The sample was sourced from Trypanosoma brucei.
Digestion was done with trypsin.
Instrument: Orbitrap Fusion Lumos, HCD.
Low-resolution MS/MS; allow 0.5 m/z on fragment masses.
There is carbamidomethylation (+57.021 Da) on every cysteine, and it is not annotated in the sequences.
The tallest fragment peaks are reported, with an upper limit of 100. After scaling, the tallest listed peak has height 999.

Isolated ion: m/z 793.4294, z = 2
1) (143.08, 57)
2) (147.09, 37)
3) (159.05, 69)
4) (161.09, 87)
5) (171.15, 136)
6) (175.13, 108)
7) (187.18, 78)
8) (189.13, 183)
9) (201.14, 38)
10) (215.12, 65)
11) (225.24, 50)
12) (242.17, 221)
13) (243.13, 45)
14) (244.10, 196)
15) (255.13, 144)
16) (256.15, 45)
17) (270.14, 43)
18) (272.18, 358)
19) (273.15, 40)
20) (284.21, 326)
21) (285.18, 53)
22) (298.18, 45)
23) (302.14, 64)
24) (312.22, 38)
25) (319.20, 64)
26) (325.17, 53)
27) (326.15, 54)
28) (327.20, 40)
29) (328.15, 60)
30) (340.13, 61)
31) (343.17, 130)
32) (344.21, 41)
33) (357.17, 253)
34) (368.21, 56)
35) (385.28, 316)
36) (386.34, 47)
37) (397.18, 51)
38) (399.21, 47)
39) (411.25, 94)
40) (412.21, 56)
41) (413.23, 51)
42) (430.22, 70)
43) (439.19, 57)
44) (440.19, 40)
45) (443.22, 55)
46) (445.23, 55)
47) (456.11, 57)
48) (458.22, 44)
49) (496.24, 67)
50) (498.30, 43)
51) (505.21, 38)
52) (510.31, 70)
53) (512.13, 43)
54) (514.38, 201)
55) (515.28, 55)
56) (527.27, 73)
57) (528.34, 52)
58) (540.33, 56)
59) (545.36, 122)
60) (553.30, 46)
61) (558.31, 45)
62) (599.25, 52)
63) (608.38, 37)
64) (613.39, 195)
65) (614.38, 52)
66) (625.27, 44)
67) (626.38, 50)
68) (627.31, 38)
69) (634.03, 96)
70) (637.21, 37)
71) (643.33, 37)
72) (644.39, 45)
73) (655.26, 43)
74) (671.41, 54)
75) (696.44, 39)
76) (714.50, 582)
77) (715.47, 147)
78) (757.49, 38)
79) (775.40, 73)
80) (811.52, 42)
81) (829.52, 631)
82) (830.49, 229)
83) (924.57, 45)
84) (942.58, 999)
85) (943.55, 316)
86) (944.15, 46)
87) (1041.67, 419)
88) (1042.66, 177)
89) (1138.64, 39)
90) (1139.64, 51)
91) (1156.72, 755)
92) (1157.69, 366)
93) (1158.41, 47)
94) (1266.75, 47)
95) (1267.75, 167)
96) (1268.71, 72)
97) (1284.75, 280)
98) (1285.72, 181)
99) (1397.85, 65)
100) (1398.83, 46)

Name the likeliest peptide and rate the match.
STLQDVLDTVELPR - 99%

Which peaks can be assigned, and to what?
y8 942.58; y10 1156.72; y7 829.52; y6 714.50; y9 1041.67; y10 isotope 1157.69; y2 272.18; b3-H2O 284.21; y3 385.28; y8 isotope 943.55; y11 1284.75; y7 isotope 830.49; y4 514.38; y5 613.39; b2 189.13; y11 isotope 1285.72; y9 isotope 1042.66; y11-NH3 1267.75; y6 isotope 715.47; y2-NH3 255.13; b2-H2O 171.15; b5 545.36; y1 175.13; y11-H2O 2+ 634.03; a2 161.09; b5-H2O 527.27; y11-NH3 isotope 1268.71; b4 430.22; y12 1397.85; b3 302.14; y4 isotope 515.28; y5 isotope 614.38; y10-NH3 1139.64; b6-H2O 626.38; y3 isotope 386.34; y11-H2O 1266.75; y12 isotope 1398.83; y8-H2O 924.57; b6 644.39; y7-H2O 811.52; y6-H2O 696.44; y10-H2O 1138.64; b7 757.49

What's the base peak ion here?
m/z 942.58 corresponds to y8, i.e. the last 8 residues (LDTVELPR), charge 1+.

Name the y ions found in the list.
y1, y2, y3, y4, y5, y6, y7, y8, y9, y10, y11 and y12.

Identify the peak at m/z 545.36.
The peak at m/z 545.36 is the ion b5, which here means the first 5 residues (STLQD), charge 1+.

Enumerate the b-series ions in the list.
b2, b3, b4, b5, b6 and b7.